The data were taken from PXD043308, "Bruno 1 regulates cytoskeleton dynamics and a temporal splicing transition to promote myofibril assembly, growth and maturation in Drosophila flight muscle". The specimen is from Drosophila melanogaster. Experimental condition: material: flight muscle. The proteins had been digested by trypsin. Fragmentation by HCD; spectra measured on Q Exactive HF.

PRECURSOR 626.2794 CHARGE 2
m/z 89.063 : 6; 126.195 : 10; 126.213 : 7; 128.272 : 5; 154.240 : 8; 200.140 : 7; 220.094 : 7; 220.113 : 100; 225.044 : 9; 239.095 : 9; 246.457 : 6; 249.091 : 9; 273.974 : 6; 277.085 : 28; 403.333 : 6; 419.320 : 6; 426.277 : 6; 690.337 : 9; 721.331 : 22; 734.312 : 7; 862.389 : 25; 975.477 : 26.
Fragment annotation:
- y(5), 690.337
- y(7) +GD, 862.389
- y(8) +L, 975.477
- b(2) +M(ox)E, 277.085
- a(2), 249.091
Candidate: M(ox)ELGDEEERK
Confidence: 90%
Modified residues: oxidation on M1
Molecular formula: C49H82N14O22S
Matched intensity: 30%
Cleavages seen: 3 of 9
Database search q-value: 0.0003
Protein's organism: Drosophila melanogaster
Measured neutral mass: 1250.544 Da
Residues whose order the peaks leave open: M1-E2, G4-D5, E6-K10